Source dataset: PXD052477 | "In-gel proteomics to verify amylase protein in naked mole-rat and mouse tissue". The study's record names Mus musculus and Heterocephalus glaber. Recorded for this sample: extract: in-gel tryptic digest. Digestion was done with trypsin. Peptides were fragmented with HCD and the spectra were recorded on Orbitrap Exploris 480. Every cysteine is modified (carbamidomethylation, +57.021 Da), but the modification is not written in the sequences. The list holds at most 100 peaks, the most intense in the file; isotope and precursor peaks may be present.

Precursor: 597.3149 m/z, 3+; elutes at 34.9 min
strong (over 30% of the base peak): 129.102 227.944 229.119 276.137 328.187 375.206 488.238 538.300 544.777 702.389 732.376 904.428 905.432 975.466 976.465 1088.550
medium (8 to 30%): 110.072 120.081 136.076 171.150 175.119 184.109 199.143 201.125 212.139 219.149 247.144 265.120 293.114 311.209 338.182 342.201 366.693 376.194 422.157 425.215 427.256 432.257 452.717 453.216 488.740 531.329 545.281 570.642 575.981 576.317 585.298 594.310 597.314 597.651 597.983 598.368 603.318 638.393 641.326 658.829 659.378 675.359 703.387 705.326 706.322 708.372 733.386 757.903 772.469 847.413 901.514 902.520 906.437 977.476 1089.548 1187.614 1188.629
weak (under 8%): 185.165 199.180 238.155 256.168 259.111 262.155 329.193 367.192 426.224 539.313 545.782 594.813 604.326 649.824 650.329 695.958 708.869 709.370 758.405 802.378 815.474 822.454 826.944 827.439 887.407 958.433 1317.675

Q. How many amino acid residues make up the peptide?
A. The peptide is 16 residues long.

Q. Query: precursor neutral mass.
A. 1788.923 Da, where the mass equals 3 times (m/z − 1.00728).

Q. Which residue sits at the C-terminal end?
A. Arginine, i.e. R.

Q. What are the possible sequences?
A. M(+15.99)KVVEVLAGDGHLYSR
Reliability: firm

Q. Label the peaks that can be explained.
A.
175.119,y(1) +R
262.155,y(2) +S
425.215,y(3) +Y
538.300,y(4) +L
675.359,y(5) +H
338.182,y(5)^2+
732.376,y(6) +G
366.693,y(6)^2+
847.413,y(7) +D
904.428,y(8) +G
452.717,y(8)^2+
975.466,y(9) +A
488.238,y(9)^2+
1088.550,y(10) +L
544.777,y(10)^2+
1187.614,y(11) +V
594.310,y(11)^2+
658.829,y(12)^2+ +E
708.372,y(13)^2+ +V
757.903,y(14)^2+ +V
276.137,b(2) +M(+15.99)K
375.206,b(3) +V
603.318,b(5) +VE
702.389,b(6) +V
815.474,b(7) +L
887.407,y(8)-17
958.433,y(9)-17
649.824,y(12)-18^2+
212.139,b(2)-64
259.111,b(2)-17
311.209,b(3)-64
575.981,parent-64^3+
597.314,parent^3+
171.150,internal-VV-28
199.143,internal-VV
201.125,internal-VE-28
229.119,internal-VE
328.187,internal-VVE
342.201,internal-EVL
427.256,internal-VVEV
110.072,imm(H)
136.076,imm(Y)
329.193,internal-VVE 13C
367.192,y(6)^2+ 13C
453.216,y(8)^2+ 13C
488.740,y(9)^2+ 13C
545.281,y(10)^2+ 13C
545.782,y(10)^2+ 13C2
576.317,parent-64^3+ 13C
594.813,y(11)^2+ 13C
597.651,parent^3+ 13C
597.983,parent^3+ 13C2
604.326,b(5) 13C
650.329,y(12)-18^2+ 13C
703.387,b(6) 13C
708.869,y(13)^2+ 13C
709.370,y(13)^2+ 13C2
733.386,y(6) 13C
758.405,y(14)^2+ 13C
905.432,y(8) 13C
906.437,y(8) 13C2
976.465,y(9) 13C
977.476,y(9) 13C2
1089.548,y(10) 13C

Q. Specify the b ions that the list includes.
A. b2, b3, b5, b6 and b7.

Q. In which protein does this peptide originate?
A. Fatty acid synthase (FASN, A0A0N8EUW9, Heterocephalus glaber), residues 1237 to 1252 (other genes whose proteins hold it: 1).

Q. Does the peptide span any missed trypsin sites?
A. 1 left uncut: after K2.

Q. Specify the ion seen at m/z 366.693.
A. m/z 366.693: y(6)^2+, the last 6 residues (GHLYSR), charge 2+.